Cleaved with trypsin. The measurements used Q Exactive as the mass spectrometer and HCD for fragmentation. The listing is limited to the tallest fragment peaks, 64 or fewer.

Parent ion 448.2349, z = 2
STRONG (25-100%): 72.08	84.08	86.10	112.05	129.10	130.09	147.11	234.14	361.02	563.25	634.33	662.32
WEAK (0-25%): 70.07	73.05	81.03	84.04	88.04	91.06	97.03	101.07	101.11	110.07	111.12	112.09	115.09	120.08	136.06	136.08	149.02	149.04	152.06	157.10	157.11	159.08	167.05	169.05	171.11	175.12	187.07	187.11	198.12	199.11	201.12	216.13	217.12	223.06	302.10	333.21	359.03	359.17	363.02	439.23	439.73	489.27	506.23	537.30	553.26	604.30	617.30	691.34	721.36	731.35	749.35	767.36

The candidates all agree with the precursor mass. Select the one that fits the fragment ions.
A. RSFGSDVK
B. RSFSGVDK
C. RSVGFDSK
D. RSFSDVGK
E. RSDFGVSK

Answer: E, RSDFGVSK. How many b and y ions does each candidate match? 2 for A, 3 for B, 5 for C, 2 for D and 9 for E.

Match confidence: 99%
What each peak is: y1 147.11; y2 234.14; y3 333.21; y5 537.30; b3 359.17; b4 506.23; b5 563.25; b6 662.32; b7 749.35; y1-H2O 129.10; y1-NH3 130.09; y2-H2O 216.13; y2-NH3 217.12; y4-NH3^2+ 187.11; b7-H2O 731.35; a6 634.33; a7 721.36; parent-H2O^2+ 439.23; internal-GV 157.10; immonium V 72.08; immonium K-NH3 84.08; immonium D 88.04; immonium K 101.11; immonium R-NH3 112.09; immonium F 120.08